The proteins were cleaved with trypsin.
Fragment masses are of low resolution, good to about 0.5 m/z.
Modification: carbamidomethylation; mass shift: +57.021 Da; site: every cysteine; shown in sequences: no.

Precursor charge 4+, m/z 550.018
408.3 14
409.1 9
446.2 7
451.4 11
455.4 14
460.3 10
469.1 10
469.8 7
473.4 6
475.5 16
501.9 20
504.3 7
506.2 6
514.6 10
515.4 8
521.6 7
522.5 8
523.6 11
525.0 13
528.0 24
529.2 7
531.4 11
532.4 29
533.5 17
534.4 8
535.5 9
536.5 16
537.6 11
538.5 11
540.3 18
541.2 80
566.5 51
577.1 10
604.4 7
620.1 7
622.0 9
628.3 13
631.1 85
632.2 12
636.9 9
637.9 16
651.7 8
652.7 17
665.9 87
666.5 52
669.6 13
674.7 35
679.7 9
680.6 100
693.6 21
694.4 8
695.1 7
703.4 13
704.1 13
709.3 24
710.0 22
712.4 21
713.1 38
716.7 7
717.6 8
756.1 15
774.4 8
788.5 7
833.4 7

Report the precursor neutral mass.
Computed: 2196.043 Da. Method: (m/z − 1.00728) × 4.

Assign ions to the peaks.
{"788.5": "y6", "566.5": "y9^2", "631.1": "y10^2", "712.4": "y11^2", "756.1": "y12^2", "680.6": "y16^3", "774.4": "b7"}

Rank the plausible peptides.
ASQREDSYEETIRDLTQR (confidence 0.99)

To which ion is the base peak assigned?
The ion at m/z 680.6 is y16^3, corresponding to the last 16 residues (QREDSYEETIRDLTQR), charge 3+.